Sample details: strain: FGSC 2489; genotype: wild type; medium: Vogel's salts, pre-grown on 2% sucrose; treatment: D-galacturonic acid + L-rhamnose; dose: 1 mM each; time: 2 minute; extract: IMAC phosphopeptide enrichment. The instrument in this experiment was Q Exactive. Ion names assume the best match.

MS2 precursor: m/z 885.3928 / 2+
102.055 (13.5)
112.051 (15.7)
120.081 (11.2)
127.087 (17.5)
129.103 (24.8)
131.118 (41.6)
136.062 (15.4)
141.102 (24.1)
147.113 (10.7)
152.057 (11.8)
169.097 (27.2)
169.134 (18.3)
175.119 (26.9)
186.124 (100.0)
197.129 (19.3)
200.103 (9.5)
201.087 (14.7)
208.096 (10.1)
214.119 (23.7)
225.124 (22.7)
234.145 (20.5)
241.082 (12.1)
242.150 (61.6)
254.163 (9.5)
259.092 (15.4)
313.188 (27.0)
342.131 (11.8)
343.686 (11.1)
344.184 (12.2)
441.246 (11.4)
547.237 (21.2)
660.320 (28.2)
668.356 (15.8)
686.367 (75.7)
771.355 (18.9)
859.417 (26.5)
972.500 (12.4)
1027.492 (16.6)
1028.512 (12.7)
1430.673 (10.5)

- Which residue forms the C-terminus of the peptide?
  K (lysine).

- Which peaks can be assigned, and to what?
  102.055 immonium E, 129.103 y1-H2O, 147.113 y1, 225.124 b2-NH3, 234.145 y2, 242.150 b2, 313.188 b3, 547.237 y5-H3PO4, 660.320 y6-H3PO4, 859.417 y8-H3PO4, 972.500 y9-H3PO4, 1430.673 y13-H3PO4

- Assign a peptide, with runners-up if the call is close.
  LQAEEELAQLS[Phospho]EDSK (confidence 95%)

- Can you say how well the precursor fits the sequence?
  Theoretical m/z = 885.3957, thus error = -3.3 ppm.

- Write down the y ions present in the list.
  y1 and y2.

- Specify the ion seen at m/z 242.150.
  m/z 242.150 is assigned as b2, that is, the first 2 residues (LQ), charge 1+.

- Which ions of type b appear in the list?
  b2 and b3.